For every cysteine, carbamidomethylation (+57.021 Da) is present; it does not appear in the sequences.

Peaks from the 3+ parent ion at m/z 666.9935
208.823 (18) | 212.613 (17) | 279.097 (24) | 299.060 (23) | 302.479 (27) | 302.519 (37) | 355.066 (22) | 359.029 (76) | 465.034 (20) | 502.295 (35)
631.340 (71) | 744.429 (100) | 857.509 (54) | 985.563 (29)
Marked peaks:
y4	502.295
y5 +E	631.340
y6 +I	744.429
y7 +L	857.509
y8 +Q	985.563
internal YD	279.097
First choice: VTYDEDYQQLIEDIVR
Conf.: fairly confident, 90%
Alternative assignments: none
Elemental formula: C88H135N21O32 | Monoisotopic mass: 1997.9582 Da | Backbone bonds with an ion: 5 of 15 | Protein: Signal peptide, CUB and EGF-like domain-containing protein 1 (SCUBE1, Q8IWY4) | Specificity: one end was not made by the enzyme | Stretches of unproven order: V1-Q8, D13-R16

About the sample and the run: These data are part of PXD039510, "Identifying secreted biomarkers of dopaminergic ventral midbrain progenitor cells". Organism: Homo sapiens. Conditions of this sample: method: label-free LC-MS/MS, Q Exactive HF-X. Digestion protease: trypsin. Acquired with HCD fragmentation.